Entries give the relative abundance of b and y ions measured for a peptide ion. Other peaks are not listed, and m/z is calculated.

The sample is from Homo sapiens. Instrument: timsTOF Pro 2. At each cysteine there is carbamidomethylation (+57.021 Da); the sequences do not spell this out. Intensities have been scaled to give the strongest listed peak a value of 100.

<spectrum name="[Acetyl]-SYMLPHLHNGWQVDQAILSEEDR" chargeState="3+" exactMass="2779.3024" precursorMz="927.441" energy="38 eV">
<mz>293.11 419.19 424.15 511.25 530.77 537.24 548.23 588.28 635.26 637.81 689.82 701.84 748.35 753.85 803.39 860.90 861.43 924.93 932.47 948.95 960.45 1016.99 1021.49 1060.53 1073.53 1074.02 1122.54 1175.55 1179.09 1192.56 1246.09 1274.62 1402.68 1506.69</mz>
<I>69 58 39 47 73 22 62 39 68 28 6 60 100 16 73 52 39 12 65 33 35 92 6 54 35 25 36 25 30 5 37 13 5 12</I>
<label>"b_2" "y_3" "b_3" "b_8²⁺" "y_9²⁺" "b_4" "y_4" "y_10²⁺" "y_5" "y_11²⁺" "b_11²⁺" "y_12²⁺" "y_6" "b_12²⁺" "b_13²⁺" "b_14²⁺" "y_7" "b_15²⁺" "y_8" "y_16²⁺" "b_16²⁺" "b_17²⁺" "b_8" "y_9" "b_18²⁺" "y_18²⁺" "y_19²⁺" "y_10" "y_20²⁺" "b_10" "b_21²⁺" "y_11" "y_12" "b_12"</label>
</spectrum>

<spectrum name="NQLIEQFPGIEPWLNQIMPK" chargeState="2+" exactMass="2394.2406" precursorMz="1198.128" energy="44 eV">
<mz>244.17 356.19 375.21 598.32 726.38 730.39 843.48 873.45 1126.61 1140.60 1269.65 1522.81</mz>
<I>100 84 53 44 62 25 30 97 24 68 70 54</I>
<label>"y_2" "b_3" "y_3" "b_5" "b_6" "y_6" "y_7" "b_7" "y_9" "b_10" "b_11" "y_13"</label>
</spectrum>

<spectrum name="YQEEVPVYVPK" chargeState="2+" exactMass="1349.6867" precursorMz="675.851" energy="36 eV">
<mz>244.17 292.13 343.23 421.17 550.21 649.28 702.42 801.49 845.40 930.53 1008.47 1059.57</mz>
<I>39 61 63 15 55 36 100 22 61 27 19 67</I>
<label>"y_2" "b_2" "y_3" "b_3" "b_4" "b_5" "y_6" "y_7" "b_7" "y_8" "b_8" "y_9"</label>
</spectrum>